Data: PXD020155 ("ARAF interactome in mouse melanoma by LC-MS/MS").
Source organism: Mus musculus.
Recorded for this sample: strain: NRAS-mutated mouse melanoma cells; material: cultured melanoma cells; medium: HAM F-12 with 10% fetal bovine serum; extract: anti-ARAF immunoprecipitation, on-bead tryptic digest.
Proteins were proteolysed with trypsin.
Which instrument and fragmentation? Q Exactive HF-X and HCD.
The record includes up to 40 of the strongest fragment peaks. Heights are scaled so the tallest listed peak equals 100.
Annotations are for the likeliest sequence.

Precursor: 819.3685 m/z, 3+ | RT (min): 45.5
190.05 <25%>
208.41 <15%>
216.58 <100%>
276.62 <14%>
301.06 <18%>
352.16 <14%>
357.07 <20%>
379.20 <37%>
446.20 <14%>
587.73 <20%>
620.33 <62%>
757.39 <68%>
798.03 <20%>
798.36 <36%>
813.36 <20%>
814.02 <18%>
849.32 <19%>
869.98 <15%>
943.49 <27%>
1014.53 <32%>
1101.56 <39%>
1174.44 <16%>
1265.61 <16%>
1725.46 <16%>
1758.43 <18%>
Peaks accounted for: 190.05 b1 | 379.20 y7 2+ | 587.73 b10-H2O 2+ | 620.33 y6 | 757.39 y7 | 798.03 parent-CH4SO 3+ | 798.36 parent-CH4SO 3+ M+1 | 813.36 parent-H2O 3+ | 849.32 b7 | 943.49 y9 | 1014.53 y10 | 1101.56 y11 | 1174.44 b10-H2O
Leading candidate: (ac)-M(ox)NSSHSFNQTYSASVHSLGSTR
Estimated confidence: high, 90%
Chemical formula: C101H154N32O38S | Precursor error: +0.6 ppm | Bond coverage: 7 of 21 | Source protein: Keratin, type I cytoskeletal 23 (Krt23, Q99PS0) | Order not fixed by the main ion series: N2-F7, N8-Y11, S14-V15, S17-R22